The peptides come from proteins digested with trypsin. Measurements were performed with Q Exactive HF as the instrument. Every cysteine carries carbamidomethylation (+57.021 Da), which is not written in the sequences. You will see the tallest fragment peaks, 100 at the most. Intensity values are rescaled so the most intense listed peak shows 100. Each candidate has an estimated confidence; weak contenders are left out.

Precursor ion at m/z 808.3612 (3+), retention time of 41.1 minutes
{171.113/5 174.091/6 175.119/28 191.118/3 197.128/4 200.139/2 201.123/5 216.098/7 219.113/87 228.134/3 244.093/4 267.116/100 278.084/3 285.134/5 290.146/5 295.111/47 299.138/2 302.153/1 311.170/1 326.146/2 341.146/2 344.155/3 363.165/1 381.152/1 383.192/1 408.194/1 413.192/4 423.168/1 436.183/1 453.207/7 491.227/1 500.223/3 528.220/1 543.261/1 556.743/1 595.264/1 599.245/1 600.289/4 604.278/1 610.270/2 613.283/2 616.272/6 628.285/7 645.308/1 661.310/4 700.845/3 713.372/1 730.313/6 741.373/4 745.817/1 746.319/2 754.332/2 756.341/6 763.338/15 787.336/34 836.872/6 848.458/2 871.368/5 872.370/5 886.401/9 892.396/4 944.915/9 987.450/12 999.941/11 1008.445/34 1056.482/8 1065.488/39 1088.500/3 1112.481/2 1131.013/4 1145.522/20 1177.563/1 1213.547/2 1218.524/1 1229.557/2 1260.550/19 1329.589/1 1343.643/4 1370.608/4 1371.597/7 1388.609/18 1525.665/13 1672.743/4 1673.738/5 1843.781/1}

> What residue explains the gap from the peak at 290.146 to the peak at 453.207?
A gap of 163.061 fits tyrosine (Y), residue mass 163.063.

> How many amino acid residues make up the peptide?
The peptide has 21 residues.

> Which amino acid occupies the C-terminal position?
Residue: arginine (R).

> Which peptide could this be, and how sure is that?
YMIGASQFHQDGTTVGNYYDR
Match confidence: 99%

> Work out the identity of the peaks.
{"y1": 175.119, "y2": 290.146, "y3": 453.207, "y4": 616.272, "y5": 730.313, "y6": 787.336, "y7": 886.401, "y8": 987.450, "y9": 1088.500, "y10": 1145.522, "y11": 1260.550, "y12": 1388.609, "y13": 1525.665, "y13++": 763.338, "y14": 1672.743, "y14++": 836.872, "y18++": 1008.445, "b2": 295.111, "b3": 408.194, "y3-NH3": 436.183, "y4-NH3": 599.245, "y12-H2O": 1370.608, "y13-H2O++": 754.332, "y18-NH3++": 999.941, "y19-NH3++": 1056.482, "a2": 267.116, "int. IG": 171.113, "int. TV": 201.123, "int. SQ": 216.098, "int. QD": 244.093, "int. FH": 285.134, "int. MIG": 302.153, "int. GASQ": 344.155, "int. SQF": 363.165, "int. HQD": 381.152, "int. QFH": 413.192, "int. SQFH": 500.223, "int. FHQD": 528.220, "y14 isotope": 1673.738}

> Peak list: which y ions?
y1, y2, y3, y4, y5, y6, y7, y8, y9, y10, y11, y12, y13, y14 and y18.